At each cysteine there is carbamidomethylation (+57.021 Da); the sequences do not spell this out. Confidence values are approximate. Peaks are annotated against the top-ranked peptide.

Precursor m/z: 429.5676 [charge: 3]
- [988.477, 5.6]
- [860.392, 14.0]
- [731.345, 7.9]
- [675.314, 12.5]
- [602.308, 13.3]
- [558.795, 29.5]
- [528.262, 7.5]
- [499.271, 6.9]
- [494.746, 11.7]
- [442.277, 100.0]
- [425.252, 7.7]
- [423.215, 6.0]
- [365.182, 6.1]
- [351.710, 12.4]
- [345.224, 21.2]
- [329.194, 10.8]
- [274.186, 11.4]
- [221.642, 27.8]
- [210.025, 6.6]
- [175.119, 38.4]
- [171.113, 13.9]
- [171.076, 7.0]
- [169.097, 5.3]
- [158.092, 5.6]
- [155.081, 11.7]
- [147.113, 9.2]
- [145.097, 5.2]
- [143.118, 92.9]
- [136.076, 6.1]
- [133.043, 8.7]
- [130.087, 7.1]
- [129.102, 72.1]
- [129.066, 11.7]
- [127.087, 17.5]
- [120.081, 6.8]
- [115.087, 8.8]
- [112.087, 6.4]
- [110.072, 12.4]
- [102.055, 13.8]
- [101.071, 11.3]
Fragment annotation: 102.055 (imm E) | 112.087 (imm R-NH3) | 133.043 (imm C(cam)) | 143.118 (a2) | 158.092 (y1-NH3) | 169.097 (PA internal) | 171.113 (b2) | 175.119 (y1) | 221.642 (y4^2) | 274.186 (y2) | 345.224 (y3) | 423.215 (b7^2) | 425.252 (y4-NH3) | 442.277 (y4) | 494.746 (y8^2) | 558.795 (y9^2) | 602.308 (y5) | 731.345 (y6) | 860.392 (y7) | 988.477 (y8)
Plausible peptides:
1. GLKKEECPAVR - very high
PTMs: only the fixed ones | Monoisotopic mass: 1285.6813 Da | Mass error: -0.2 ppm | Intensity explained: 64% | Bonds covered: 9 of 10 | Source protein: Protein disulfide-isomerase (P4HB, P07237) | Species: Homo sapiens | Precursor neutral mass: 1285.681 Da | Order not shown by the fragments: G1-L2

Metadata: Taxonomy: Homo sapiens. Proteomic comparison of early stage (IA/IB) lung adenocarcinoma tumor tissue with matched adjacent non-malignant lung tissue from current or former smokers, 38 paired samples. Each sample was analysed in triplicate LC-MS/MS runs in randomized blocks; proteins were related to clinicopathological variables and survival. Fragmentation used: HCD.